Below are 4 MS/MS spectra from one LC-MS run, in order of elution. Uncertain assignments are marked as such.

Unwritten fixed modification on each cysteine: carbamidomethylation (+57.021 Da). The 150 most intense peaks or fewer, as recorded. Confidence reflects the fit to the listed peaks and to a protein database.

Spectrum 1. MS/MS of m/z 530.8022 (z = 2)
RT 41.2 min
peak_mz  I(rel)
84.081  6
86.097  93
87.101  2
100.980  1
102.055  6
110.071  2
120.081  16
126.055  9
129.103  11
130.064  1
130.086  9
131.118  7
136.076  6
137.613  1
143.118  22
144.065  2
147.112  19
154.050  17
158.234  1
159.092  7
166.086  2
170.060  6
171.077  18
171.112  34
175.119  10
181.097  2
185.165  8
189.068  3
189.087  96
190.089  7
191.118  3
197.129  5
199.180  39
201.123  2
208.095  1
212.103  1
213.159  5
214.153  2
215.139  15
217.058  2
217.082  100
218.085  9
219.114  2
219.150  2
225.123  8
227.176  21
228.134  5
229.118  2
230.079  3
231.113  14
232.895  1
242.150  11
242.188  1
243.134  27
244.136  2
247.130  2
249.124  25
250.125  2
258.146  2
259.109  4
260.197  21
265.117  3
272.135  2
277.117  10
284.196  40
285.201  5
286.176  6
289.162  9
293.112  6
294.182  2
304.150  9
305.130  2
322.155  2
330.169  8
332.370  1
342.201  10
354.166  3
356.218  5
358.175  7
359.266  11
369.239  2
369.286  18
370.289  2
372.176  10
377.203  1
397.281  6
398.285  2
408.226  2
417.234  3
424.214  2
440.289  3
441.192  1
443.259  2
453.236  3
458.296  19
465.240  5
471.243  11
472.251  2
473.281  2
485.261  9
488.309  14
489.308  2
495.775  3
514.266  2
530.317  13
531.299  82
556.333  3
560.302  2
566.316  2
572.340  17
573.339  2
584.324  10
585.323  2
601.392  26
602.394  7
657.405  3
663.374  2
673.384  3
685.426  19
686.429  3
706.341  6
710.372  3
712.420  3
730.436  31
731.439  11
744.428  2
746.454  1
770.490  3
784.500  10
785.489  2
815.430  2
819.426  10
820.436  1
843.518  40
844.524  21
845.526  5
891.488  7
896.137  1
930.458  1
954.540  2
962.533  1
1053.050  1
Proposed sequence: SELEIEVIK via the M+1 peak
P(correct): 99%
Molecular formula: C47H82N10O17
Calculated monoisotopic mass: 1058.5859 Da
Explained intensity: 49%
Measured neutral mass: 1059.590 Da (M+1 peak)
Annotation: b2 at 217.082, a2 at 189.087, Imm-L/I at 86.097, y7 at 843.518, y6 at 730.436, int EL at 243.134, y5 at 601.392, y7+i at 844.524, y2 at 260.197, y1 at 147.112, int EL-CO at 215.139, y4 at 488.309, y3 at 359.266, y6+i at 731.439, y1-H2O at 129.103, int EIEV at 471.243, int ELE at 372.176, int IEV at 342.201, y1-NH3 at 130.086, b2+i at 218.085, int ELEI at 485.261, int VI-CO at 185.165, b3 at 330.169, int EL-H2O at 225.123, y5+i at 602.394, a2+i at 190.089, Imm-K-NH3 at 84.081, Imm-E at 102.055, int LEI at 356.218, int VI at 213.159, y7+2i at 845.526, y6-H2O at 712.420, int ELE-H2O at 354.166, int EV at 229.118, Imm-L/I+i at 87.101, int EV-CO at 201.123, y4+i at 489.308, int EL+i at 244.136, int EIEV+i at 472.251, y2-H2O at 242.188

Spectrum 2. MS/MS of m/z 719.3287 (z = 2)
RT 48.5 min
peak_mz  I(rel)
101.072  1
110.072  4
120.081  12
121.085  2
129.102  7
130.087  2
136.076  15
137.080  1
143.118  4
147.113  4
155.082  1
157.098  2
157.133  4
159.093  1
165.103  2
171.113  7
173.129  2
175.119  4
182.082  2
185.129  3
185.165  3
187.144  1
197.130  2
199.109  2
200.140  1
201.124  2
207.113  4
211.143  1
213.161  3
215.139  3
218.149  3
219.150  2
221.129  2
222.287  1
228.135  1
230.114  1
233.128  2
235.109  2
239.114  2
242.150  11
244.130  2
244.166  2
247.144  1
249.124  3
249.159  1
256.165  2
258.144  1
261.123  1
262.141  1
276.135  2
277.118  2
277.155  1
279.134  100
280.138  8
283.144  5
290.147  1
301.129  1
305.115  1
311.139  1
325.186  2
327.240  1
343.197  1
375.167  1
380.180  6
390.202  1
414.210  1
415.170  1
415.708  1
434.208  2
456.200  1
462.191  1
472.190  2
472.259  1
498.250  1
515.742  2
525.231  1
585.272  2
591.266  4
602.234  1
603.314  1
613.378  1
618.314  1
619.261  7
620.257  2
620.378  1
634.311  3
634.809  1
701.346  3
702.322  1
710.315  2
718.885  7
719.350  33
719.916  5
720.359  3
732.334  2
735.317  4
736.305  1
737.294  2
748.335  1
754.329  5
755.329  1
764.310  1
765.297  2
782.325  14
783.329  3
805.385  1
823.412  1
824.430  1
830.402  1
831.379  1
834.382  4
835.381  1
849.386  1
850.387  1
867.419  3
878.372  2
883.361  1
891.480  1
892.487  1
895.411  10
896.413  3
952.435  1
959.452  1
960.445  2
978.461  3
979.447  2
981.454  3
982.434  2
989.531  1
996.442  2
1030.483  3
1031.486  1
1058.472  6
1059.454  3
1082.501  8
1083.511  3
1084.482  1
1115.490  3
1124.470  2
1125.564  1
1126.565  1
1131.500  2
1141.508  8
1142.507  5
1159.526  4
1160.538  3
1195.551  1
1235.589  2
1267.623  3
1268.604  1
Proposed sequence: YFGNHYIYTPY
P(correct): 99%
Molecular formula: C72H88N14O18
Calculated monoisotopic mass: 1436.6401 Da
Explained intensity: 52%
Measured neutral mass: 1436.643 Da
Annotation: y2 at 279.134, Imm-Y at 136.076, b6 at 782.325, Imm-F at 120.081, b7 at 895.411, b9-H2O at 1141.508, y2+i at 280.138, int TP-CO at 171.113, b5 at 619.261, y3 at 380.180, b8 at 1058.472, a2 at 283.144, a6 at 754.329, b9-H2O+i at 1142.507, a5 at 591.266, b9 at 1159.526, Imm-H at 110.072, a8 at 1030.483, b6+i at 783.329, b7+i at 896.413, b9+i at 1160.538, a7 at 867.419, y1 at 182.082, int TP at 199.109, int GNHY at 472.190, b6-NH3 at 765.297, Imm-F+i at 121.085, p-H2O²⁺ at 710.315, y2-H2O at 261.123, b2 at 311.139, int YI at 277.155, a6+i at 755.329, a8+i at 1031.486, b6-H2O at 764.310, b5-NH3 at 602.234, b5-H2O²⁺ at 301.129, int FGNH at 456.200, Imm-Y+i at 137.080, y4-H2O at 525.231, int NHY at 415.170, int YI-CO at 249.159

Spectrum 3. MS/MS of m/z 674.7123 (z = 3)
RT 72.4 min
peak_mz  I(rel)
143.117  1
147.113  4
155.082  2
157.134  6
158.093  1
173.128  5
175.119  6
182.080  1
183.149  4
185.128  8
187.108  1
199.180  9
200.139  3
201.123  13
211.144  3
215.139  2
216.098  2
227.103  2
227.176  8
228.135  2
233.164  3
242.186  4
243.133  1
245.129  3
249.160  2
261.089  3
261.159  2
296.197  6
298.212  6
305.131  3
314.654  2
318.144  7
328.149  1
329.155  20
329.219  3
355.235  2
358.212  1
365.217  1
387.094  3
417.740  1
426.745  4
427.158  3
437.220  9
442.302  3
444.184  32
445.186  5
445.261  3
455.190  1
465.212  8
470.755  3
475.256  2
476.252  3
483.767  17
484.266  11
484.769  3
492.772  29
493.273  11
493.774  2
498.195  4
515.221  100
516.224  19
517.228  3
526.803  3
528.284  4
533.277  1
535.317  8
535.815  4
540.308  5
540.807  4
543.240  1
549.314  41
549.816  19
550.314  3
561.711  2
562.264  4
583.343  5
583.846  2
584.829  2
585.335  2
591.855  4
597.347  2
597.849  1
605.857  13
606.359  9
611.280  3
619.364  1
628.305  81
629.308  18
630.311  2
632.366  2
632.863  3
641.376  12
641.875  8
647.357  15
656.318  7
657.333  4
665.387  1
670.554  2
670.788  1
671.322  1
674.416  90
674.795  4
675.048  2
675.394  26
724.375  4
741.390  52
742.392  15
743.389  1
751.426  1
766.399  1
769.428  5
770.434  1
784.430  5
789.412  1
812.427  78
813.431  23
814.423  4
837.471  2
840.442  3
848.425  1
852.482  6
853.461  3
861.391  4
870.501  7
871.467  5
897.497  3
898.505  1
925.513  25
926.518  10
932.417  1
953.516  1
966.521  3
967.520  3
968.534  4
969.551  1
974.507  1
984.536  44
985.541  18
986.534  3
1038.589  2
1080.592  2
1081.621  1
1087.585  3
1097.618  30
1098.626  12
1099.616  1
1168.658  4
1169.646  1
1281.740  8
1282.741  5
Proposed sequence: ISLKPETTNLLALLADN(-nh3)GR
P(correct): 75%
Measured neutral mass: 2021.115 Da
Annotation: y5 at 515.221, y6 at 628.305, y8 at 812.427, y7 at 741.390, b9 at 984.536, b10²⁺ at 549.314, y4 at 444.184, b10 at 1097.618, b9²⁺ at 492.772, y9 at 925.513, y8+i at 813.431, y3 at 329.155, b10²⁺+i at 549.816, y5+i at 516.224, y6+i at 629.308, b9+i at 985.541, b9-H2O²⁺ at 483.767, y7+i at 742.392, b11²⁺ at 605.857, b2 at 201.123, b12²⁺ at 641.376, b10+i at 1098.626, b9-H2O²⁺+i at 484.266, b9²⁺+i at 493.273, y9+i at 926.518, b11²⁺+i at 606.359, int LL-CO at 199.180, b12 at 1281.740, int LL at 227.176, int LA at 185.128, b12²⁺+i at 641.875, b8 at 870.501, int LA-CO at 157.134, int LLA at 298.212, y1 at 175.119, b3-H2O at 296.197, b8-H2O at 852.482, b12+i at 1282.741, b10-H2O²⁺ at 540.308, a2 at 173.128, y4+i at 445.186, y5-NH3 at 498.195, b10-H2O²⁺+i at 540.807, int LK at 242.186, b8-H2O²⁺ at 426.745, int NL-CO at 200.139, b9-H2O at 966.521, b9-H2O+i at 967.520, int SLK at 329.219, y4-NH3 at 427.158, b8-NH3 at 853.461, b4 at 442.302, b10²⁺+2i at 550.314, y5+2i at 517.228, y6-NH3 at 611.280, b9-H2O²⁺+2i at 484.769, b12-NH3²⁺ at 632.863, y10 at 1038.589, int PE at 227.103, b9²⁺+2i at 493.774, int NL at 228.135, b11-NH3²⁺ at 597.347, int TN at 216.098, b12-H2O²⁺ at 632.366, y6+2i at 630.311, y6²⁺ at 314.654, b10-NH3 at 1080.592, y7+2i at 743.389, int PETTN at 543.240, int PET at 328.149, y1-NH3 at 158.093, b11-NH3²⁺+i at 597.849

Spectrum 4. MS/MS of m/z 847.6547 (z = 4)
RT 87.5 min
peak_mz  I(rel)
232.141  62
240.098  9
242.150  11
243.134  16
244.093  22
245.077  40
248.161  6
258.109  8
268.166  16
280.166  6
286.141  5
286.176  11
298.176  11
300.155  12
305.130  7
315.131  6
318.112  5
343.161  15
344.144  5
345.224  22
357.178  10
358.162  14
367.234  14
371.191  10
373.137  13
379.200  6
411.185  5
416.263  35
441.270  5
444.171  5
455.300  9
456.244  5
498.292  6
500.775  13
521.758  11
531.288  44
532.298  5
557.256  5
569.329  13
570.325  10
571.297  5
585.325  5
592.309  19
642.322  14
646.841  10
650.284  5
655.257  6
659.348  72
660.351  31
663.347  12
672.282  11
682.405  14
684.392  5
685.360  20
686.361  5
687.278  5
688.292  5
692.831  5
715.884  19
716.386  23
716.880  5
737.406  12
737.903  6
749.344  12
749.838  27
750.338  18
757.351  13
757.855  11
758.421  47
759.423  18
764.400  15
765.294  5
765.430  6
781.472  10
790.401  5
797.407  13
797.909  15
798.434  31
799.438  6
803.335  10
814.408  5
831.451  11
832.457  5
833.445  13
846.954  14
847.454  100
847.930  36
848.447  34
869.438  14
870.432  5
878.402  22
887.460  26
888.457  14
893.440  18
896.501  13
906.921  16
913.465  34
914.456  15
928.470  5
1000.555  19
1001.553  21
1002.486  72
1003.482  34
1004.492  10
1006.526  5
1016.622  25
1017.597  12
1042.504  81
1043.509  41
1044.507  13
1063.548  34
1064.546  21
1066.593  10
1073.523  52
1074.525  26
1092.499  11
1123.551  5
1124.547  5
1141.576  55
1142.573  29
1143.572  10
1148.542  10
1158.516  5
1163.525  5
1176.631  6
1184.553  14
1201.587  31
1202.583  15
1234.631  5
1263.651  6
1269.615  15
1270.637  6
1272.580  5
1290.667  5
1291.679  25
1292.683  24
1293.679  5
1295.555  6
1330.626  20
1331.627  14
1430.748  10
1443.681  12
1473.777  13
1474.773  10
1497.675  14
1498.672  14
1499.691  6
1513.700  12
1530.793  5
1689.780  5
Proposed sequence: KINVDDIDEVQDELADMLEQADEVQDALGR via the M+1 peak
P(correct): 99%
Molecular formula: C140H228N38O57S
Calculated monoisotopic mass: 3385.5831 Da
Explained intensity: 56%
Measured neutral mass: 3386.590 Da (M+1 peak)
Annotation: b9 at 1042.504, y6 at 659.348, y9 at 1002.486, y2 at 232.141, b10 at 1141.576, y10 at 1073.523, y7 at 758.421, y5 at 531.288, b9+i at 1043.509, int DE at 245.077, y4 at 416.263, b8 at 913.465, y9+i at 1003.482, y6+i at 660.351, b7 at 798.434, y11 at 1201.587, b10+i at 1142.573, y8 at 887.460, y10+i at 1074.525, int QD at 244.093, y3 at 345.224, y12 at 1330.626, b6 at 685.360, y7+i at 759.423, b16²⁺ at 906.921, int EL at 243.134, b11 at 1269.615, y11+i at 1202.583, int VQD at 343.161, y11-NH3 at 1184.553, y6-NH3 at 642.322, y8+i at 888.457, int IDE at 358.162, y12+i at 1331.627, y8-H2O at 869.438, b13²⁺ at 757.351, b9+2i at 1044.507, int QDE at 373.137, int LAD at 300.155, b13 at 1513.700, int ALG at 242.150, b13²⁺+i at 757.855, b9²⁺ at 521.758, int LEQ at 371.191, b20-H2O²⁺ at 1148.542, b5 at 570.325, int EVQ at 357.178, y9+2i at 1004.492, b10+2i at 1143.572, b4 at 455.300, int EQ-H2O at 240.098, int EQ at 258.109, b7+i at 799.438, int QAD at 315.131, int DDI at 344.144, int NVDD at 444.171, b12²⁺ at 692.831, b10-H2O at 1123.551, y15 at 1689.780, b10²⁺ at 571.297, b6+i at 686.361, b10-H2O+i at 1124.547, int ADM at 318.112

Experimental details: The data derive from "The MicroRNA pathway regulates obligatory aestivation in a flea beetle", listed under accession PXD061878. Organism: Psylliodes chrysocephalus. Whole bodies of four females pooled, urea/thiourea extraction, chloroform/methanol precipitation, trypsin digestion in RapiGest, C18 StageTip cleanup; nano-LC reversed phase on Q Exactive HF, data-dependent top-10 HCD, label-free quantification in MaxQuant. Recorded for this sample: material: whole body, adult females (pool of 4). The sample was digested using trypsin. Spectra were acquired by HCD fragmentation.